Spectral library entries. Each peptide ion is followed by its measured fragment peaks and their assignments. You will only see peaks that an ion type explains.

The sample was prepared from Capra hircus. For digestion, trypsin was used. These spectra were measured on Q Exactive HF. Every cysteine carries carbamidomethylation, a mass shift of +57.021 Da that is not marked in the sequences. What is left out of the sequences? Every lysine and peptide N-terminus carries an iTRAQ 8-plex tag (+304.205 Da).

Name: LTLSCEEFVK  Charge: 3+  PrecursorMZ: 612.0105
(102.055,39) immonium E
(133.043,32) immonium C(cam)
(305.209,32) intact tag
(390.299,12) a1
(418.293,52) b1
(451.315,100) y1
(501.331,26) b2-H2O
(519.339,46) b2
(549.282,10) y6-H2O++
(550.388,27) y2
(632.422,26) b3
(697.453,13) y3
(701.448,21) b4-H2O
(719.453,14) b4
(1008.536,12) b6
(1137.588,14) b7
Conf.: 99%

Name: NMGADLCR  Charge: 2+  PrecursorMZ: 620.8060
(104.053,11) immonium M
(112.087,14) immonium R-NH3
(133.043,20) immonium C(cam)
(158.092,23) y1-NH3
(175.119,70) y1
(244.093,11) int. GAD
(318.123,38) y2-NH3
(335.150,15) y2
(375.134,8) int. MGAD
(419.252,48) b1
(431.207,9) y3-NH3
(448.234,100) y3
(550.292,9) b2
(563.261,10) y4
(607.310,14) b3
(691.318,31) y6
(776.354,9) b5-NH3
(793.378,44) b5
(822.356,29) y7
Conf.: 99%

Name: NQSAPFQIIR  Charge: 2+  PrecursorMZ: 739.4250
(101.071,12) immonium Q
(175.119,47) y1
(217.134,12) int. PF-CO
(245.128,11) int. PF
(271.177,9) y2-NH3
(288.205,10) y2
(373.187,45) int. PFQ
(401.289,7) y3
(419.252,29) b1
(486.274,16) int. PFQI
(547.311,12) b2
(616.338,8) b3-H2O
(634.343,12) b3
(677.385,7) a4
(687.368,7) b4-H2O
(705.379,31) b4
(730.910,11) parent-NH3++
(756.446,11) y6-NH3
(773.469,40) y6
(844.504,18) y7
(931.536,29) y8
(949.505,9) b6
(1042.585,7) y9-NH3
(1059.596,22) y9
(1077.558,11) b7
(1173.639,100) b8-NH3
Conf.: 99%

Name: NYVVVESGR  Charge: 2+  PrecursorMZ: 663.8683
(112.087,26) immonium R-NH3
(136.076,25) immonium Y
(158.093,45) y1-NH3
(175.119,100) y1
(199.144,20) int. VV
(302.145,32) y3-NH3
(319.173,80) y3
(419.251,95) b1
(448.215,30) y4
(547.281,36) y5
(554.322,39) a2
(582.313,63) b2
(646.349,62) y6
(655.352,26) parent-NH3++
(681.382,55) b3
(745.424,55) y7
(780.454,33) b4
(908.483,50) y8
Conf.: 99%

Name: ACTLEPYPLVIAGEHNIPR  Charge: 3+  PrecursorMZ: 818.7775
(102.055,18) immonium E
(110.071,60) immonium H
(136.076,23) immonium Y
(175.119,28) y1
(183.150,31) int. PL-CO
(211.144,63) int. PL
(272.174,30) y2
(305.211,20) intact tag
(310.211,19) int. PLV
(376.246,46) b1
(499.293,17) y4
(536.276,17) b2
(619.319,25) b3-H2O
(636.352,29) y5
(637.323,47) b3
(750.409,37) b4
(822.421,27) y7
(879.450,100) b5
(893.456,51) y8
(1006.556,54) y9
(1105.618,16) y10
(1139.569,40) b7
(1315.741,36) y12
Conf.: 99%

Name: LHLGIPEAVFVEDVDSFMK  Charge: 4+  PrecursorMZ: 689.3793
(102.055,15) immonium E
(104.053,9) immonium M
(110.072,17) immonium H
(219.150,16) int. VF-CO
(227.103,16) int. PE
(229.119,14) int. VE
(245.077,9) int. ED
(247.143,9) int. VF
(298.140,49) int. PEA
(363.232,36) b4++
(397.208,15) int. GIPE
(418.291,17) b1
(419.772,34) b5++
(451.315,52) y1
(532.819,45) b7++
(555.352,15) b2
(568.341,100) b8++
(582.354,22) y2
(617.873,36) b9++
(668.438,12) b3
(691.416,13) b10++
(725.457,25) b4
(729.422,10) y3
(816.450,12) y4
(838.539,71) b5
(1135.674,12) b8
(1234.739,11) b9
Conf.: 99%